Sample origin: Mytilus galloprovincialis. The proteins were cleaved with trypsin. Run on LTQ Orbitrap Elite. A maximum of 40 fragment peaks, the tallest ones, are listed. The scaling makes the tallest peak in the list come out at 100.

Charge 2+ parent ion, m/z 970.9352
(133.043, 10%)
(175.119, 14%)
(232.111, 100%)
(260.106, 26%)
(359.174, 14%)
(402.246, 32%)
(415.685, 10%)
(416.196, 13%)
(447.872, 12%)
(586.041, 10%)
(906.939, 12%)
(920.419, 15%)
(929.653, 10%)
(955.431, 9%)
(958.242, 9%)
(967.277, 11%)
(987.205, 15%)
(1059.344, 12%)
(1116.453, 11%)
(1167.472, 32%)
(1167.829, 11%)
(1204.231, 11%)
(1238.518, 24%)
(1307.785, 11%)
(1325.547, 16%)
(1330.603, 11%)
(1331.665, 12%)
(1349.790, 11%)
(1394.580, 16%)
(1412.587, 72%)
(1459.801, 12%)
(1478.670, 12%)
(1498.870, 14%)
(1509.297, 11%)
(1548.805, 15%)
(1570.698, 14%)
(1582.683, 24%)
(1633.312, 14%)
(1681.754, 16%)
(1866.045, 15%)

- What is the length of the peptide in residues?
  Residues: 19.

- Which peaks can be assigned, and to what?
  a2 232.111, y14 1412.587, y4 402.246, y11 1167.472, b2 260.106, y16 1582.683, y12 1238.518, y14-H2O 1394.580, y13 1325.547, y17 1681.754, y9 920.419, y1 175.119, b3 359.174, b4 416.196, a1 133.043

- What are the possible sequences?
  C[Carbamidomethyl]VVGISSAC[Carbamidomethyl]SGVSC[Carbamidomethyl]DGAVR
Confidence in the match: 99%

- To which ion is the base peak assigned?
  That peak, m/z 232.111, is a2: the first 2 residues (CV), charge 1+, minus CO.

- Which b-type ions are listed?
  b2, b3 and b4.

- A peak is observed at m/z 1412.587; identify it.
  m/z 1412.587 is assigned as y14, that is, the last 14 residues (SSACSGVSCDGAVR), charge 1+.